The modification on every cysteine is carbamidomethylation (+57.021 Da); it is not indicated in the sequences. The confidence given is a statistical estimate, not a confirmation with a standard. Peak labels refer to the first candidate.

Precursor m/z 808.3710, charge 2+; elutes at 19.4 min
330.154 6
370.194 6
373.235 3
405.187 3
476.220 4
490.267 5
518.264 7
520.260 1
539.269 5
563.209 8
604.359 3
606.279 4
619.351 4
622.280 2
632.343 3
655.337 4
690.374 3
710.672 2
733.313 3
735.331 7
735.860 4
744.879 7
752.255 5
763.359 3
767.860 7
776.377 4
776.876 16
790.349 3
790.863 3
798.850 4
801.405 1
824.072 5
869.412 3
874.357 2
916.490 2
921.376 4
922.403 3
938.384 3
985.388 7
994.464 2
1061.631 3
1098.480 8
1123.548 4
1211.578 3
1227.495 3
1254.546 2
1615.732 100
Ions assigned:
622.28: y5
985.39: y8
1098.48: y9
1211.58: y10
606.28: y10++
405.19: b3
518.26: b4
994.46: b8
1254.55: b10
735.33: b12++
476.22: y4-NH3
733.31: y6-H2O
490.27: a4
776.38: precursor-CH4SO++
1615.73: precursor
Likeliest peptide: M(+15.99)KELLSM(+15.99)EEMNTK (99%)
Molecular formula: C65H114N16O25S3
Calculated monoisotopic mass: 1614.7303 Da
Precursor error: -1.8 ppm
Explained intensity: 55%
Cleavages seen: 6 of 12
Protein: Uncharacterized protein (CHLRE_02g077200v5, A0A2K3E093)
Species: Chlamydomonas reinhardtii
Residues whose order the peaks leave open: M1-E3, S6-E8, E9-M10, N11-T12

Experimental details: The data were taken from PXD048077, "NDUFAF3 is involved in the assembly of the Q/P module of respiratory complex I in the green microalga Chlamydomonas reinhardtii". Origin (species): Chlamydomonas reinhardtii. Purified mitochondria lysed in DDM/Triton buffer; FLAG or Protein G (anti-TYKY) immunoprecipitation; eluates reduced, alkylated, trypsin digested; nanoElute 2 on Aurora C18 column, 70 min gradient, TIMS-TOF Pro 2, DDA. Recorded for this sample: material: purified mitochondria; extract: immunoprecipitation eluate. Digestion enzyme: trypsin. The instrument used was Q Exactive.